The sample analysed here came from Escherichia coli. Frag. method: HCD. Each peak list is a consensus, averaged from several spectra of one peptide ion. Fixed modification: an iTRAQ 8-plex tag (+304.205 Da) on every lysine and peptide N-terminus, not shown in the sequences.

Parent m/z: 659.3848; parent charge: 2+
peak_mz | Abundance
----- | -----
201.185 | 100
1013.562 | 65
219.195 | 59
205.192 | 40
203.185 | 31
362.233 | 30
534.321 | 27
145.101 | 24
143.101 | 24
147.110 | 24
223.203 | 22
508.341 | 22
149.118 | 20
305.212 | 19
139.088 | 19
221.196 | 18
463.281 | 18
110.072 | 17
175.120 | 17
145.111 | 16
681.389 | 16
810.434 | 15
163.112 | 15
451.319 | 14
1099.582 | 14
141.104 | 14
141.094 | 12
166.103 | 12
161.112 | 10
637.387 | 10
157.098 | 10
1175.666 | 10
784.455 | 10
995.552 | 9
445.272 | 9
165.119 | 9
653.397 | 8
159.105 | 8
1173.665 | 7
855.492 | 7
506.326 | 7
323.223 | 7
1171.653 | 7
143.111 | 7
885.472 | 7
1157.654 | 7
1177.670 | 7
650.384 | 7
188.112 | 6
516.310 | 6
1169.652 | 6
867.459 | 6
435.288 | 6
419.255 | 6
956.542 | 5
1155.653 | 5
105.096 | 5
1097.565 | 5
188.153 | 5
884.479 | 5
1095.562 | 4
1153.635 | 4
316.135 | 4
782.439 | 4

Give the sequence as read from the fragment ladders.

Precursor m/z = 659.3848, charge = 2+, neutral mass = 1316.755 Da.

Reading from the C-terminal end, the y series starts at water plus a proton (19.018):
y1 451.319: +432.301 = K(+304.21)
y2 508.341: +57.022 = G
y3 637.387: +129.046 = E
y4 784.455: +147.068 = F
y5 855.492: +71.037 = A
y6 956.542: +101.050 = T
MH+ exceeds the last y ion by 361.22, corresponding to G with the terminal +304.21

b ladder from the N-terminus, baseline proton = 1.007:
b1 362.233: +361.226 = G with the terminal +304.21
b2 463.281: +101.048 = T
b3 534.321: +71.040 = A
b4 681.389: +147.068 = F
b5 810.434: +129.045 = E
b6 867.459: +57.025 = G
Last b ion to MH+ minus water: 432.29 = K(+304.21)

So the match is GTAFEGK, and its mass works out to 1316.755 Da.

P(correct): 0.99
Ions assigned: 362.233 = b(1)+; 534.321 = b(3)+; 508.341 = y(2)+; 305.212 = tag ion; 463.281 = b(2)+; 681.389 = b(4)+; 810.434 = b(5)+; 451.319 = y(1)+; 637.387 = y(3)+; 784.455 = y(4)+; 445.272 = b(2)-H2O+; 653.397 = a(4)+; 855.492 = y(5)+; 506.326 = a(3)+; 650.384 = p-H2O++; 516.310 = b(3)-H2O+; 867.459 = b(6)+; 435.288 = a(2)+; 956.542 = y(6)+; 782.439 = a(5)+